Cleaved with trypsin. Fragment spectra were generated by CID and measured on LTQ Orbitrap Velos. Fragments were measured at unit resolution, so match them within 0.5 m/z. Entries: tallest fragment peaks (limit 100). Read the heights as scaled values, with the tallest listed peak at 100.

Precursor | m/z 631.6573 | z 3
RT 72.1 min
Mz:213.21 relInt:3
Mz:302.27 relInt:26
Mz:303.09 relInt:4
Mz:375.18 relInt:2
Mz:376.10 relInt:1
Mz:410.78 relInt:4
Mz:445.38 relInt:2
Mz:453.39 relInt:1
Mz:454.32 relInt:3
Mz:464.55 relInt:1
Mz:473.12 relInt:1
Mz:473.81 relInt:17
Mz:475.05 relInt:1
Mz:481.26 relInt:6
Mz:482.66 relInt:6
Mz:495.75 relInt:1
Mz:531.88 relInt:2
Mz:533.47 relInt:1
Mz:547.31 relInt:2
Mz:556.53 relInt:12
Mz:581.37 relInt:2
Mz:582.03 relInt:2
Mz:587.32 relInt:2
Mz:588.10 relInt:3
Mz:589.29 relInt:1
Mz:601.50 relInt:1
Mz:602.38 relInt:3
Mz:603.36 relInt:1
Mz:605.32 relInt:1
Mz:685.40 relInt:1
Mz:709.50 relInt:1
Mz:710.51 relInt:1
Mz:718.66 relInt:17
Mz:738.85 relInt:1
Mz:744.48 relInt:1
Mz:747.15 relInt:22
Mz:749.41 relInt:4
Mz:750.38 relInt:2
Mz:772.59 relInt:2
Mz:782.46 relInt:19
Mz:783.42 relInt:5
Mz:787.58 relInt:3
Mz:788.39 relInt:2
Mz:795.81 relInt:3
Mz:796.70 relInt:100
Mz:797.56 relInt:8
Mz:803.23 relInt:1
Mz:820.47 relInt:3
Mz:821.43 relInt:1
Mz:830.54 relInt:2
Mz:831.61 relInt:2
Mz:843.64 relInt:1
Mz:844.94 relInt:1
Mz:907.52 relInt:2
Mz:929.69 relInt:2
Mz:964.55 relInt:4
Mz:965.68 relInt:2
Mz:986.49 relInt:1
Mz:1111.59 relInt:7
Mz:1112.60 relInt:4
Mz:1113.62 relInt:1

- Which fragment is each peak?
  302.27  y3
782.46  y8
602.38  b4
749.41  b5
820.47  b6
410.78  b6^2
454.32  b7^2
964.55  b8
482.66  b8^2
1111.59  b9
556.53  b9^2
718.66  b12^2
747.15  b13^2
796.70  b14^2
473.81  b8-H2O^2
787.58  b14-H2O^2
603.36  b4 M+1
750.38  b5 M+1
783.42  y8 M+1
821.43  b6 M+1
965.68  b8 M+1
1112.60  b9 M+1

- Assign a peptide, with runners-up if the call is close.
  1. (tmt)-DVSAFASGFPQVGVPDA (confidence 99%)